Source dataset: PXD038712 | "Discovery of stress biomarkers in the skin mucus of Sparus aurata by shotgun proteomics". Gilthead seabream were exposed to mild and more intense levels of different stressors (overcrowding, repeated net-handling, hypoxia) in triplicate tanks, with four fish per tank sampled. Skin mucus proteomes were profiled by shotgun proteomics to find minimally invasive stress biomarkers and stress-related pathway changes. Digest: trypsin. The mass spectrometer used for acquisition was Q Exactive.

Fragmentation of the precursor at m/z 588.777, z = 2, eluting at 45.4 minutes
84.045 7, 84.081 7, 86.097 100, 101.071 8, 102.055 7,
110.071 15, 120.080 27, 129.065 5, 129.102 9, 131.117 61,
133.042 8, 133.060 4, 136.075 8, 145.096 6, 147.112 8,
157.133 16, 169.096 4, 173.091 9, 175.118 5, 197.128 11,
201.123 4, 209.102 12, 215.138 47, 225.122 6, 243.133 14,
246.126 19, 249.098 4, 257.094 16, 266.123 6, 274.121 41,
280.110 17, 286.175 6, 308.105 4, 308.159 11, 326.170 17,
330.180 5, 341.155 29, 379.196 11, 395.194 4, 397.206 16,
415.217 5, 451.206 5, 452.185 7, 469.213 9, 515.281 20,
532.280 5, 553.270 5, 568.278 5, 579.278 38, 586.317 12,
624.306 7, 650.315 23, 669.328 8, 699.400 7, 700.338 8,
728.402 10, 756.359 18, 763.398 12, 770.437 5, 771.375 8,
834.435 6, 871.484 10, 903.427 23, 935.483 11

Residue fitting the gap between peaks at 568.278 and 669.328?
The residue matching the gap of 101.050 is threonine (T), residue mass 101.048.

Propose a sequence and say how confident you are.
LC[Carbamidomethyl]FSTVQHAN, 0.99

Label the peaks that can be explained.
133.060  y1
341.155  y3
469.213  y4
568.278  y5
669.328  y6
756.359  y7
903.427  y8
274.121  b2
451.206  y4-H2O
452.185  y4-NH3
246.126  a2
84.045  imm Q-NH3
86.097  imm L/I
101.071  imm Q
110.071  imm H
120.080  imm F
133.042  imm C(cam)
Probable co-eluting peptide: EITALAPSTM[Oxidation]K, 2+, precursor 589.31. Ions: y1 147.112, b2 243.133, y3 395.194, b4 415.217, y5 579.278, y6 650.315, y7 763.398, y8 834.435, y9 935.483